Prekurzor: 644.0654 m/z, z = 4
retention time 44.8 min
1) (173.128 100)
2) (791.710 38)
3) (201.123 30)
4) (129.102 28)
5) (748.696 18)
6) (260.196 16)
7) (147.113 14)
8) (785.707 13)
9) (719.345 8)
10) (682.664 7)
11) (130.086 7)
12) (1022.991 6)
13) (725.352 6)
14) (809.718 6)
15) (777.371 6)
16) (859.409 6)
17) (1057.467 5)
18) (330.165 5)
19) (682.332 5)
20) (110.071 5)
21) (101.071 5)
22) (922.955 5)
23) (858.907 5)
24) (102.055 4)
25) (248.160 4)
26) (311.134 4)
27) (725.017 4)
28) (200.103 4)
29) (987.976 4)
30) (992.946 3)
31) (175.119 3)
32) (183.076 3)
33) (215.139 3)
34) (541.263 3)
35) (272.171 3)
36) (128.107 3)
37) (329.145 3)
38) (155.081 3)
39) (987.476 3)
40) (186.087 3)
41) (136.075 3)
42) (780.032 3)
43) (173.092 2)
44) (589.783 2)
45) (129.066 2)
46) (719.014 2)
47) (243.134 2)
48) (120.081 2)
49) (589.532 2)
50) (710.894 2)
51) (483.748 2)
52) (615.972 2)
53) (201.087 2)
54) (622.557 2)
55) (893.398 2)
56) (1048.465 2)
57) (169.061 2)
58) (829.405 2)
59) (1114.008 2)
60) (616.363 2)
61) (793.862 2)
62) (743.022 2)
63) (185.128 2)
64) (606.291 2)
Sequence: SLEAQAEKYSQKEDRYEEEIK
Conf.: 0.99
Formula: C110H173N29O42
Mass error: +1.2 ppm
Share of listed intensity explained: 80%
Bond coverage: 13 of 20
Species: Homo sapiens
Neutral mass: 2572.232 Da
Residues whose order the peaks leave open: S10-E13, R15-E19
Explained peaks: [(173.128, "a2"), (791.710, "y19+++"), (201.123, "b2"), (129.102, "y1-H2O"), (748.696, "y18+++"), (260.196, "y2"), (147.113, "y1"), (682.664, "y16+++ iso1"), (130.086, "y1-NH3"), (1022.991, "y16++"), (725.352, "y11-NH3++"), (809.718, "b20+++"), (777.371, "y12++"), (859.409, "y13++ iso1"), (330.165, "b3"), (682.332, "y16+++"), (101.071, "imm. Q"), (922.955, "y14++"), (858.907, "y13++"), (102.055, "imm. E"), (311.134, "int. EAQ-H2O"), (725.017, "y17+++"), (200.103, "int. AQ"), (987.976, "y15++ iso1"), (183.076, "int. EA-H2O"), (215.139, "int. LE-CO"), (541.263, "y8++"), (329.145, "int. EAQ"), (987.476, "y15++"), (136.075, "imm. Y"), (173.092, "int. EA-CO"), (243.134, "int. LE"), (483.748, "y7++"), (201.087, "int. EA"), (829.405, "y20+++")]

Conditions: Organism: Homo sapiens. Conditions of this sample: method: strong cation exchange fractionation; extract: strong cation exchange peptide fraction; fraction: SCX fraction 5. Enzyme: trypsin. The experiment used HCD for fragmentation.